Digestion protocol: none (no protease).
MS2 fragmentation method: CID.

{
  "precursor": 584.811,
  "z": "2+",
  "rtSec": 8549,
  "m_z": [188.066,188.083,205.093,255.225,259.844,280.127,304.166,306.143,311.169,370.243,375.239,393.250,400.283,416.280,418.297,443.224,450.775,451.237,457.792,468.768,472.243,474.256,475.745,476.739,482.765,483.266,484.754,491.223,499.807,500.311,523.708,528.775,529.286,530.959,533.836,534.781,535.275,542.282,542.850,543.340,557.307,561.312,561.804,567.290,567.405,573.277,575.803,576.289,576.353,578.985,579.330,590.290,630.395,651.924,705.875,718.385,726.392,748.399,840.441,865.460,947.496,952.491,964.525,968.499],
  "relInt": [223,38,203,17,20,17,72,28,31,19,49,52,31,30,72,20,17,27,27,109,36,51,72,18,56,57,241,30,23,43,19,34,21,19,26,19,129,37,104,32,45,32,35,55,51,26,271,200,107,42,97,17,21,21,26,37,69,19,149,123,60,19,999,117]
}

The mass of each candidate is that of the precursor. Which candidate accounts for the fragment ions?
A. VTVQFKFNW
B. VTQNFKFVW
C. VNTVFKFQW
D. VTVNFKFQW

VTQNFKFVW, candidate B. The counts of b and y ions that match are 6 for A, 15 for B, 5 for C and 7 for D.

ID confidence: 0.99
Peak identities: 205.093 y1, 304.166 y2, 311.169 b3-H2O, 375.239 internal KFV, 443.224 b4, 451.237 y3, 474.256 b8-NH3++, 482.765 b8++, 483.266 b8++ 13C, 484.754 y7++, 491.223 internal TQNF, 535.275 y8++, 573.277 b5-NH3, 575.803 precursor-H2O++, 576.289 precursor-NH3++, 579.330 y4, 590.290 b5, 718.385 b6, 726.392 y5, 840.441 y6, 865.460 b7, 947.496 b8-NH3, 964.525 b8, 968.499 y7